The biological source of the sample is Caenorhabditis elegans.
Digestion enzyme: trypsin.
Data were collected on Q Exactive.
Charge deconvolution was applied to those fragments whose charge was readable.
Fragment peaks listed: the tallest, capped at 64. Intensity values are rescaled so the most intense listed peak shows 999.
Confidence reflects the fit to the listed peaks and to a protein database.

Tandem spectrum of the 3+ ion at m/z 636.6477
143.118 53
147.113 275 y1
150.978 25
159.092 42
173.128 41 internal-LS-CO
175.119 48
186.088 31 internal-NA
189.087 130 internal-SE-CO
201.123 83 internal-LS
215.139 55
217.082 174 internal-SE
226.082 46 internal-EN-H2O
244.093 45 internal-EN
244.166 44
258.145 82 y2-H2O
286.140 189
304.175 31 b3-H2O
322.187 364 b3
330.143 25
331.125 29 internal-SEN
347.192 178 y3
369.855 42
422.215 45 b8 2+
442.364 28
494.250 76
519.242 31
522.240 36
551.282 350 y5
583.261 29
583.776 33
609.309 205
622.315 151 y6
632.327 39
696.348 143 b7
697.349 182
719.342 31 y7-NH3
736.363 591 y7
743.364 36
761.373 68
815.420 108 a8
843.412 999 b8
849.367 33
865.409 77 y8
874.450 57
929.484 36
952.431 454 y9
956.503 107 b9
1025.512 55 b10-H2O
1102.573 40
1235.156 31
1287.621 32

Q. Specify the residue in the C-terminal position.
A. The residue is lysine (K).

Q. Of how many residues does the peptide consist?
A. 18 residues long.

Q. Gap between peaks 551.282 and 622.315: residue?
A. Observed difference: 71.033. Matching residue: alanine (A). Residue mass: 71.037.

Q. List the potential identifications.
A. AIHPGYGFLSENAGFAEK - 99%

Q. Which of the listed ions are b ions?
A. b3, b7, b8 and b9.